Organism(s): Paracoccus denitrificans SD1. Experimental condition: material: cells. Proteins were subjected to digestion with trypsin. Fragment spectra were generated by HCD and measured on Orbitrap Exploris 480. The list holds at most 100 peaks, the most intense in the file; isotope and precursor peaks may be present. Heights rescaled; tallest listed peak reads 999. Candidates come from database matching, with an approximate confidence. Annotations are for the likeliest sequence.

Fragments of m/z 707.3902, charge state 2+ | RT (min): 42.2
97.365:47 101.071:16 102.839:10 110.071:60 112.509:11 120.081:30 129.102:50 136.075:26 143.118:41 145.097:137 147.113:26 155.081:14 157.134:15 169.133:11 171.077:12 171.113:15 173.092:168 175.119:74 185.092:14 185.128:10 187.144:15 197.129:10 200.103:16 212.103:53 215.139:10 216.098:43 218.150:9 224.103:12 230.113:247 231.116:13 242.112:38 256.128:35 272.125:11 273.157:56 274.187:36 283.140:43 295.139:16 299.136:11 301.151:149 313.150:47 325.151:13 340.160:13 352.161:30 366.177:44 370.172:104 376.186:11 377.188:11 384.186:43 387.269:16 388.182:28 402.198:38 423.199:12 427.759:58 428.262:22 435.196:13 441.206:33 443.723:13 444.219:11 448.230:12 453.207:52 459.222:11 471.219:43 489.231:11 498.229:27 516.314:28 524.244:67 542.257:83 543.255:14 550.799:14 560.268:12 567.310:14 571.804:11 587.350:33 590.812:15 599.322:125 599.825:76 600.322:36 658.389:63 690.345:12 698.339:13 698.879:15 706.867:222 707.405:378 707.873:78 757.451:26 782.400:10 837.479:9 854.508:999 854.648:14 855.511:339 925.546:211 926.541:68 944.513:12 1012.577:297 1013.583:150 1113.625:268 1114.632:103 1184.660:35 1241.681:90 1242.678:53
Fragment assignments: 175.12 y1+ +R, 387.27 y3+ +VI, 516.31 y4+ +E, 587.35 y5+ +A, 658.39 y6+ +A, 757.45 y7+ +V, 854.51 y8+ +P, 427.76 y8++, 925.55 y9+ +A, 1012.58 y10+ +S, 1113.63 y11+ +T, 1184.66 y12+ +A, 1241.68 y13+ +G, 173.09 b2+ +TA, 230.11 b3+ +G, 301.15 b4+ +A, 402.20 b5+ +T, 489.23 b6+ +S, 560.27 b7+ +A, 837.48 y8-NH3+, 155.08 b2-H2O+, 212.10 b3-H2O+, 283.14 b4-H2O+, 384.19 b5-H2O+, 471.22 b6-H2O+, 542.26 b7-H2O+, 145.10 a2+, 273.16 a4+, 698.88 precursor-NH3++, 143.12 VA-CO internal, 169.13 PV-CO internal, 171.11 VA internal, 197.13 PV internal, 200.10 AGA internal, 256.13 SAP internal, 272.13 AAE internal, 567.31 PVAAEV internal, 231.12 b3+ iso1, 428.26 y8++ iso1, 543.26 b7-H2O+ iso1, 855.51 y8+ iso1, 1013.58 y10+ iso1, 1114.63 y11+ iso1, 1242.68 y13+ iso1
Possible peptides:
- TAGATSAPVAAEVIR, 99%
Mods: none
Chemical formula: C60H104N18O21
Share of listed intensity explained: 66%
Bond coverage: 12 of 14
Protein: Peptidoglycan glycosyltransferase (Pden_0585, A1AZK3)
Taxon: Paracoccus denitrificans
Neutral mass: 1412.766 Da